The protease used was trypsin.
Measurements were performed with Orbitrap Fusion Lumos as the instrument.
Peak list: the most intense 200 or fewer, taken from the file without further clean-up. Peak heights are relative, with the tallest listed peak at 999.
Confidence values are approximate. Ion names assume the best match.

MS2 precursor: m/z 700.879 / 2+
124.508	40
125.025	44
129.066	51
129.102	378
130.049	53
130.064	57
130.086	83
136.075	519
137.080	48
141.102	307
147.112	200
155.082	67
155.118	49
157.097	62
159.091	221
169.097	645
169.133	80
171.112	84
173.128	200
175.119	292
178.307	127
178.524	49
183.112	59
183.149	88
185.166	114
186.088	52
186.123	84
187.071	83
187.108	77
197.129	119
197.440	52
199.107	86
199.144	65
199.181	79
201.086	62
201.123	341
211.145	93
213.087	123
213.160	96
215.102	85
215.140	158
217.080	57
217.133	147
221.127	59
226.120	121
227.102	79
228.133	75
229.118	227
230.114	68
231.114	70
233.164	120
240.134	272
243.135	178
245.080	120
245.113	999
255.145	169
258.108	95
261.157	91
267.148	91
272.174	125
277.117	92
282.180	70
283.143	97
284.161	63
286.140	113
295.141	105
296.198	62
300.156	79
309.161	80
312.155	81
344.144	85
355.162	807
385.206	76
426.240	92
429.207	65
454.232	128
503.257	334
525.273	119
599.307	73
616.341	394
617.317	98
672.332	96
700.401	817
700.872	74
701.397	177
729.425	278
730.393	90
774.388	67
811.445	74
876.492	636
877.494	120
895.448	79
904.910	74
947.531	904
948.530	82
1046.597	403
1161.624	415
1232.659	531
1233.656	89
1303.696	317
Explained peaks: a2 = 141.102 | b2 = 169.097 | int VA = 171.112 | y1 = 175.119 | int AD = 187.071 | int DV-CO = 187.108 | int DV = 215.102 | int FL-CO = 233.164 | b3 = 240.134 | y2-NH3 = 255.145 | int AAD = 258.108 | int FL = 261.157 | y2 = 272.174 | int ADV = 286.140 | b4 = 355.162 | y4-NH3 = 429.207 | b5 = 454.232 | y5 = 503.257 | y6 = 616.341 | b7 = 672.332 | y7 = 729.425 | y8 = 876.492 | y8 M+1 = 877.494 | y9 = 947.531 | y9 M+1 = 948.530 | y10 = 1046.597 | y11 = 1161.624 | y12 = 1232.659 | y12 M+1 = 1233.656 | y13 = 1303.696
Best hit: PAADVAFLLGSSPR (99%)
Modified residues: none
Chemical formula: C63H101N17O19
Bonds covered: 11 of 13
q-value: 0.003
Neutral mass: 1399.743 Da
Cleavage: one end was not made by the enzyme
Order not fixed by the main ion series: G10-S12